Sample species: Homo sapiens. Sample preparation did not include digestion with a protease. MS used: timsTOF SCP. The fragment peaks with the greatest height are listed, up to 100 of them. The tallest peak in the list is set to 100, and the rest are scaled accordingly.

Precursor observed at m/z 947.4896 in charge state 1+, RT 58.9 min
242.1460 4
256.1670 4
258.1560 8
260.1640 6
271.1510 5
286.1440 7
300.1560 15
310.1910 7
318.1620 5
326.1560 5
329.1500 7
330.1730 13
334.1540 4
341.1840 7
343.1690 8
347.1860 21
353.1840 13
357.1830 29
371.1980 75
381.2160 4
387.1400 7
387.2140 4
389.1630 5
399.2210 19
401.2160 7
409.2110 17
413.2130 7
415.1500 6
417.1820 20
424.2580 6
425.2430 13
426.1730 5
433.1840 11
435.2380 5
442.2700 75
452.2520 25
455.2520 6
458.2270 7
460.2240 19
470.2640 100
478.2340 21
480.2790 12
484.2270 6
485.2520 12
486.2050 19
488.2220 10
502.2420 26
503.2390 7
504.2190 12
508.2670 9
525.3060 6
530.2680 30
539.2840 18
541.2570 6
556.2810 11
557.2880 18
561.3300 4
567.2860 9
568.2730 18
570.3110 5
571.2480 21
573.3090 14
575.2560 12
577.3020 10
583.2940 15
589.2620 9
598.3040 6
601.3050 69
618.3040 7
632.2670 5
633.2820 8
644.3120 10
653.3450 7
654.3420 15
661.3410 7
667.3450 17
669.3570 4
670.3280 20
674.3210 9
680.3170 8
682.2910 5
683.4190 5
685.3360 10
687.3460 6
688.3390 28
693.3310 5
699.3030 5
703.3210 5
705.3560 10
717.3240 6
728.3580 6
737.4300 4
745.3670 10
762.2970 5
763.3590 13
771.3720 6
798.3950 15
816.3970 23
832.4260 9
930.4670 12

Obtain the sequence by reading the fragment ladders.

From precursor m/z 947.4896 and charge 1+, the neutral mass comes to 946.482 Da.

y ladder (C-terminus first), start = water + proton (19.018):
y2 260.1640: +241.1462 = a gap, perhaps L/I + Q
y3 347.1860: +87.0220 = S
y4 478.2340: +131.0480 = M
y5 577.3020: +99.0680 = V
y7 763.3590: +186.0570 = a gap, perhaps A + D, or E + G
Beyond the last y ion, up to the whole peptide (MH+): 184.13 = a gap, perhaps A + L/I

Start at 1.007 (a proton) and follow the b series from the N-terminus:
b(n) 256.1670: +255.1597 = a gap, perhaps R + V
b(n) 371.1980: +115.0310 = D
b(n) 470.2640: +99.0660 = V
b(n) 601.3050: +131.0410 = M
b(n) 688.3390: +87.0340 = S
b(n) 816.3970: +128.0580 = Q
MH+ - H2O - last b ion: 113.08 = L/I

Given the precursor mass, the b ion at 256.1670 and the y ion at 763.3590 break bonds that are 71.03 apart: A

These singly charged ions give only part of the sequence: [184.13 Da]ADVMSQL. Leu and Ile weigh the same, so both are written L.

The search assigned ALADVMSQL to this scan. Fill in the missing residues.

Gap 184.13 -> AL (184.121)
Calculated mass 946.479 Da; observed 946.482 Da.

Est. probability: 99%
Annotation: b3 = 256.1670, y2 = 260.1640, internal-ADV = 286.1440, internal-LAD = 300.1560, y3 = 347.1860, b4-18 = 353.1840, b4 = 371.1980, internal-LADV = 399.2210, internal-ADVM = 417.1820, internal-DVMS = 433.1840, a5 = 442.2700, b5-18 = 452.2520, y4-18 = 460.2240, b5 = 470.2640, y4 = 478.2340, a6 = 573.3090, y5 = 577.3020, b6-18 = 583.2940, b6 = 601.3050, b7-18 = 670.3280, y6-18 = 674.3210, b7 = 688.3390, y7-18 = 745.3670, y7 = 763.3590, b8-18 = 798.3950, b8 = 816.3970, precursor-17 = 930.4670